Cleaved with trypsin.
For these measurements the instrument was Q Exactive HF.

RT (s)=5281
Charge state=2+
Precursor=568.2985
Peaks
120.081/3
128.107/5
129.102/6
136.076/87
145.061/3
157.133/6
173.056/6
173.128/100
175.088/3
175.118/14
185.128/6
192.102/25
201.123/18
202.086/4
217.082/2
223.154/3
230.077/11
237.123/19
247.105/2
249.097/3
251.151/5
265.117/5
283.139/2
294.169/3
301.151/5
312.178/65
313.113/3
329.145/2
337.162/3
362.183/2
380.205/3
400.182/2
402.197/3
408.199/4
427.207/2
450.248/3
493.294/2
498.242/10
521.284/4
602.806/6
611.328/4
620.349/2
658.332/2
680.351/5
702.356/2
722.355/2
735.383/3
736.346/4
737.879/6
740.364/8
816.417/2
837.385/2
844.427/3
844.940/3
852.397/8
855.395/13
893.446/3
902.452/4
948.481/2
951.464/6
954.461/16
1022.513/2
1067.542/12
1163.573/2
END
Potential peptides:
1. LAVGDWFTAR (prob. 90%)
PTMs: none | Chemical formula: C53H78N14O14 | Error: +0.2 ppm | Cleavages seen: 4 of 9 | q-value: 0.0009 | Precursor neutral mass: 1134.582 Da
Peak annotations: 175.118 = y1, 852.397 = y7, 951.464 = y8, 185.128 = b2, 157.133 = a2, 680.351 = y5, 120.081 = imm F